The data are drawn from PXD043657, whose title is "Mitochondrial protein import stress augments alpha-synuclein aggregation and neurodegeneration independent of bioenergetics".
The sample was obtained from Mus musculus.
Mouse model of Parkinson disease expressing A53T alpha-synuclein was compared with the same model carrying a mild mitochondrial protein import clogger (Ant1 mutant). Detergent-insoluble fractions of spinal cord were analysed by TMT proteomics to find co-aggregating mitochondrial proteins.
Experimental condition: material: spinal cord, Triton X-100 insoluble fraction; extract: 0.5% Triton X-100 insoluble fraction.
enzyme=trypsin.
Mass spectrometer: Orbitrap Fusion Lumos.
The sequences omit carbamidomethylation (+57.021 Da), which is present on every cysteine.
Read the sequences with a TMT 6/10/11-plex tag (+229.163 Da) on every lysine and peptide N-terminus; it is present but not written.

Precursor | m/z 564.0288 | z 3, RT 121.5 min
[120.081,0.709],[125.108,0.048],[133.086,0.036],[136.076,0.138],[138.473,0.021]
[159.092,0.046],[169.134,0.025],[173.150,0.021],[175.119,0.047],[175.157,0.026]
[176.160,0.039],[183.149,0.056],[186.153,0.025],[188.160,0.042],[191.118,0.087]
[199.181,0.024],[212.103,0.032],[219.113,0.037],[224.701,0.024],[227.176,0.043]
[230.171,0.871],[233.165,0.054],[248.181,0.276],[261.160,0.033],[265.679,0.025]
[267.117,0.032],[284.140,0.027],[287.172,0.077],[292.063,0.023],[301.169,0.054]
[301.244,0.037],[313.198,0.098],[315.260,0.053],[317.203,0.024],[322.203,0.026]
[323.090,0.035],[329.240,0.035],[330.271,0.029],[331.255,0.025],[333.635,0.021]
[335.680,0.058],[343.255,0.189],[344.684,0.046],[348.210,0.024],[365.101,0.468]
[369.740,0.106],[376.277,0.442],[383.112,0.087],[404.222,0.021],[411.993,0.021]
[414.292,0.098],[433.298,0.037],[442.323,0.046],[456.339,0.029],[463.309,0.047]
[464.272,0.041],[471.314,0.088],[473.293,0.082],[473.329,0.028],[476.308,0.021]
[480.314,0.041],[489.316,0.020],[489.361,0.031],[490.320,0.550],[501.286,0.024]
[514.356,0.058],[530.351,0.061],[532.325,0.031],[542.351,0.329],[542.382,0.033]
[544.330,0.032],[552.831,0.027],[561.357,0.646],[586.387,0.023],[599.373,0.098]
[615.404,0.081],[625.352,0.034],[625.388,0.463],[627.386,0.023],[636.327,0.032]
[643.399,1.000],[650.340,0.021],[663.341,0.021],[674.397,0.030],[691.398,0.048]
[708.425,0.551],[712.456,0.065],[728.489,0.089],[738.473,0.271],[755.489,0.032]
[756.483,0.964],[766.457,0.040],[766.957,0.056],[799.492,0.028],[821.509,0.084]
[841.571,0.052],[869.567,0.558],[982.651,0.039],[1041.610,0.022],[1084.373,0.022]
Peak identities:
376.28 → y(1) +K
490.32 → y(2) +N
561.36 → y(3) +A
708.43 → y(4) +F
821.51 → y(5) +I
343.26 → b(1) +L
414.29 → b(2) +A
471.31 → b(3) +G
542.35 → b(4) +A
643.40 → b(5) +T
756.48 → b(6) +L
869.57 → b(7) +L
982.65 → b(8) +I
473.29 → y(2)-NH3
544.33 → y(3)-NH3
691.40 → y(4)-NH3
625.39 → b(5)-H2O
738.47 → b(6)-H2O
315.26 → a(1)
514.36 → a(4)
615.40 → a(5)
728.49 → a(6)
841.57 → a(7)
191.12 → int. FA-CO
199.18 → int. LL-CO
219.11 → int. FA
227.18 → int. LL
233.17 → int. IF-CO
261.16 → int. IF
120.08 → F immonium
230.17 → cleaved tag
First choice: LAGATLLIFANK
Reliability: 99%
Competing matches: none
Calculated monoisotopic mass: 1689.0595 Da
Backbone bonds with an ion: 11 of 11
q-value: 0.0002
Residues whose order the peaks leave open: none